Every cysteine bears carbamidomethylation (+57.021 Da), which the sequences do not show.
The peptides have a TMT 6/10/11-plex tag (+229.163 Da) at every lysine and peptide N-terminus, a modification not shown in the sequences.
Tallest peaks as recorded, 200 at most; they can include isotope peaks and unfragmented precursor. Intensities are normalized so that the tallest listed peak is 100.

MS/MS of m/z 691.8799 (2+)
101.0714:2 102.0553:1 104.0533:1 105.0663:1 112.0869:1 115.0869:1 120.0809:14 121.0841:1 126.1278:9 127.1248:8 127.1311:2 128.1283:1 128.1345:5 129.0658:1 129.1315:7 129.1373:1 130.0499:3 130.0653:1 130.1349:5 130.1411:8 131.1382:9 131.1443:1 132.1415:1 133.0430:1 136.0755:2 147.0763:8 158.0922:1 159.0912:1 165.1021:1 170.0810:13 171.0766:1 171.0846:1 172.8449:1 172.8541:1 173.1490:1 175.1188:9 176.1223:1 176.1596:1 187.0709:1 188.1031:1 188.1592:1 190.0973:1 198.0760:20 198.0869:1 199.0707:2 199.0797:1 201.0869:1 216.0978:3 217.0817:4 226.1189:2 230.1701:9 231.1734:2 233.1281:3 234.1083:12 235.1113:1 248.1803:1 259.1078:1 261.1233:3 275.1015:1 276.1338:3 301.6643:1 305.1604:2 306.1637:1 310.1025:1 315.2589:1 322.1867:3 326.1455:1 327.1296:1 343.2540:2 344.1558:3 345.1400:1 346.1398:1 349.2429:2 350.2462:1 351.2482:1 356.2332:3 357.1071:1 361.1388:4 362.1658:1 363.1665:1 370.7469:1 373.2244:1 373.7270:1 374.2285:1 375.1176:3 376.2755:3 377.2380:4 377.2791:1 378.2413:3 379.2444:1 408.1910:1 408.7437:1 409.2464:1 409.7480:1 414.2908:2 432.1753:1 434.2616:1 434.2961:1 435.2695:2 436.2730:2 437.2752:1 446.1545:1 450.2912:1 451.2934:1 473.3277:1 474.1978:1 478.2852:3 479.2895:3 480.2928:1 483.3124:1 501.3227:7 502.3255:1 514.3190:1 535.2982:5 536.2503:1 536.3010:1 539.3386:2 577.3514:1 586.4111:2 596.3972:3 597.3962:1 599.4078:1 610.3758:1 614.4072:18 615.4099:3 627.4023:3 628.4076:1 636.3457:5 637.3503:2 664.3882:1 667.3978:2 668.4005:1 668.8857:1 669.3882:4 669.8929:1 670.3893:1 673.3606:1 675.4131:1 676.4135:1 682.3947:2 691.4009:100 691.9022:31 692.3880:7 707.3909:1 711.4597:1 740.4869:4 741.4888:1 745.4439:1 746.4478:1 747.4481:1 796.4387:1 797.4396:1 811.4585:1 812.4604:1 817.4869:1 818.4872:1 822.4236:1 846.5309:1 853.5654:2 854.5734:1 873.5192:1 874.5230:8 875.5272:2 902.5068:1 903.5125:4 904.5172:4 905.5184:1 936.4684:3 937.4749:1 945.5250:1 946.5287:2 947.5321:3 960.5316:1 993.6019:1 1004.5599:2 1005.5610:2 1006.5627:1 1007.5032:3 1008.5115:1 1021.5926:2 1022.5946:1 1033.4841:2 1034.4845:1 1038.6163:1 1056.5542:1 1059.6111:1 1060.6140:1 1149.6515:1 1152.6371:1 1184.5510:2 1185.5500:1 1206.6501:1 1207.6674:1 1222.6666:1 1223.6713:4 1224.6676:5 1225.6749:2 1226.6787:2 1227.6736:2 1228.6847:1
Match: IASLPYFQSQ (near certain, 99%)
Modified residues: only the fixed ones | Calculated mass: 1381.7445 Da | Precursor error: +0.6 ppm | Matched intensity: 32% | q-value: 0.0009 | Protein: Periplasmic chaperone PpiD (DQK91_00200, A0A6P1ZM27) | Termini: one end was not made by the enzyme
Peak labels: 101.0714 imm. Q, 120.0809 imm. F, 121.0841 imm. F isotope, 126.1278 tag reporter, 127.1248 tag reporter, 127.1311 tag reporter, 128.1283 tag reporter, 128.1345 tag reporter, 129.0658 y1-H2O, 129.1315 tag reporter, 129.1373 tag reporter, 130.1349 tag reporter, 130.1411 tag reporter, 131.1382 tag reporter, 131.1443 tag reporter, 132.1415 tag reporter isotope, 136.0755 imm. Y, 147.0763 y1, 216.0978 y2-H2O, 217.0817 y2-NH3, 230.1701 cleaved tag, 231.1734 cleaved tag isotope, 234.1083 y2, 235.1113 y2 isotope, 315.2589 a1, 343.2540 b1, 344.1558 y3-H2O, 345.1400 y3-NH3, 362.1658 y3, 363.1665 internal-FQS, 408.1910 internal-PYF, 414.2908 b2, 473.3277 a3, 483.3124 b3-H2O, 501.3227 b3, 502.3255 b3 isotope, 536.2503 internal-PYFQ, 586.4111 a4, 596.3972 b4-H2O, 597.3962 b4-H2O isotope, 614.4072 b4, 615.4099 b4 isotope, 711.4597 b5, 846.5309 a6, 874.5230 b6, 875.5272 b6 isotope, 993.6019 a7, 1021.5926 b7, 1022.5946 b7 isotope, 1149.6515 b8

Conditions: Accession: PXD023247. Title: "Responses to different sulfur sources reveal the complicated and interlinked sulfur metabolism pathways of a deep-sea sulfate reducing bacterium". The sample comes from Oceanidesulfovibrio marinus. The sample: run type: fraction series; strain: CS1; material: cells. The proteins were cleaved with trypsin. Spectra from Q Exactive Plus, fragmentation method HCD.